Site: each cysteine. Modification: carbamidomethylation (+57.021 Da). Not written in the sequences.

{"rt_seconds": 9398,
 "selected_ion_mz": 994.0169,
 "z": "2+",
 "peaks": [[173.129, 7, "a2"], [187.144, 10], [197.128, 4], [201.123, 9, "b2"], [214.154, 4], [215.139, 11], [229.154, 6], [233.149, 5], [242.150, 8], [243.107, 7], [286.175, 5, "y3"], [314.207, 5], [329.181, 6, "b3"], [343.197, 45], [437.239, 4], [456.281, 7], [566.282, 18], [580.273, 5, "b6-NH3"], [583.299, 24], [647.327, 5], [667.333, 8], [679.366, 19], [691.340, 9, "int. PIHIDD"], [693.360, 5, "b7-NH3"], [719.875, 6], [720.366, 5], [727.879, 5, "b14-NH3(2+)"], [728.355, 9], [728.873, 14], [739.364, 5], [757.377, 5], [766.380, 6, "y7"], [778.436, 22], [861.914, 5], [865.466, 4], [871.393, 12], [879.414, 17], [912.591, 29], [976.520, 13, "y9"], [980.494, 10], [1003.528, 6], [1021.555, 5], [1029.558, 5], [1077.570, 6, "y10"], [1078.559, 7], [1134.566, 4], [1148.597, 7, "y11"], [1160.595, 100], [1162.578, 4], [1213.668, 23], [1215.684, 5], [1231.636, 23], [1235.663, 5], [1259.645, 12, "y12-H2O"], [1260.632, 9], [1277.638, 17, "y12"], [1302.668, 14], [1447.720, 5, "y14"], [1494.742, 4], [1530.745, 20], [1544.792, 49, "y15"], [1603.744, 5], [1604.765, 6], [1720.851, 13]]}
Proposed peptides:
1. SLQNPGIEATPIHIDDPVA (fairly confident)
Formula: C87H139N23O30
Monoisotopic mass: 1986.0058 Da
Precursor error: +6.8 ppm
Matched intensity: 22%
Species: Schaalia odontolytica
Precursor neutral mass: 1986.019 Da
Cleavage: one end was not made by the enzyme
Order taken from the database: S1-L2, G6-I7, P11-I12, H13-D16, P17-A19

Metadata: The analysed material came from Schaalia odontolytica. The study asks how association with the ultrasmall epibiont Saccharibacteria (TM7) changes its host bacterium Schaalia odontolytica XH001 and its ability to induce periodontal inflammation. Cell wall proteomes of XH001 cultures with and without the TM7 epibiont (5 biological replicates each) were compared by nanoLC-MS/MS. Conditions of this sample: material: cell wall; medium: brain heart infusion (BHI) broth; time: 24 h growth; extract: mutanolysin-released cell wall proteins. Protease used: trypsin. Spectra from Orbitrap Fusion.